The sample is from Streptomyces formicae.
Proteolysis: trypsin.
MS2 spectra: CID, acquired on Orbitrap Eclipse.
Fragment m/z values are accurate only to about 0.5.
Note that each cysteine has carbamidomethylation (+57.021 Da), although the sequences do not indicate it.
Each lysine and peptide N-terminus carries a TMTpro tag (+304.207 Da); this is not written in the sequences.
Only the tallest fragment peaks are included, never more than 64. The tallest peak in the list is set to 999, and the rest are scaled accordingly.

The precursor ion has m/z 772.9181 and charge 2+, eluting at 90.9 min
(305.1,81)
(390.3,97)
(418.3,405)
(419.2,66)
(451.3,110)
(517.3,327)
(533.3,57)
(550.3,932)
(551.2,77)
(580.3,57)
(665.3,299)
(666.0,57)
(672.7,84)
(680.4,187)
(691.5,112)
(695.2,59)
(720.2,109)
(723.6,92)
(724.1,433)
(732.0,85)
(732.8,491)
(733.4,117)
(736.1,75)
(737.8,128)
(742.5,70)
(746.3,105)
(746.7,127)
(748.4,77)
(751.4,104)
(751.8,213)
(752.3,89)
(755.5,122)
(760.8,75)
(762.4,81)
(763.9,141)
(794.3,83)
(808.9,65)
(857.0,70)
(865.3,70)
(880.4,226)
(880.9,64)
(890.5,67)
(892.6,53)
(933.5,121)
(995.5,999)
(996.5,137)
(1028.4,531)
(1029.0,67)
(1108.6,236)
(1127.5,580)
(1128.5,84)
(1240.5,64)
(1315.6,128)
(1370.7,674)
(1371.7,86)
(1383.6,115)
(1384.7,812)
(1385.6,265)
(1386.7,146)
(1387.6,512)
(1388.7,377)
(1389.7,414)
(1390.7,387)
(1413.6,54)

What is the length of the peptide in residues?
Its length is 10 residues.

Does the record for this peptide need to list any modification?
None to report.

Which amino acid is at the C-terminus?
Arginine, R.

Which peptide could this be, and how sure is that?
* LVYAEDLFDR - 99%

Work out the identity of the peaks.
995.5: b6, 550.3: y4, 1370.7: b9, 1127.5: y9, 1028.4: y8, 418.3: b1, 517.3: b2, 665.3: y5, 1108.6: b7, 880.4: b5, 680.4: b3, 763.9: precursor-H2O++, 996.5: b6 isotope, 733.4: b4-H2O, 751.4: b4, 390.3: a1, 1371.7: b9 isotope, 1128.5: y9 isotope, 794.3: y6, 551.2: y4 isotope, 865.3: y7, 533.3: y4-NH3

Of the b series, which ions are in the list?
b1, b2, b3, b4, b5, b6, b7 and b9.

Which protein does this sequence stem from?
Siderophore biosynthesis non-ribosomal peptide synthetase modules, Bacillibactin synthetase component F (KY5_0911, A0A291Q2I1), residues 413 to 422.

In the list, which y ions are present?
y4, y5, y6, y7, y8 and y9.

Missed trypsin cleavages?
No missed sites.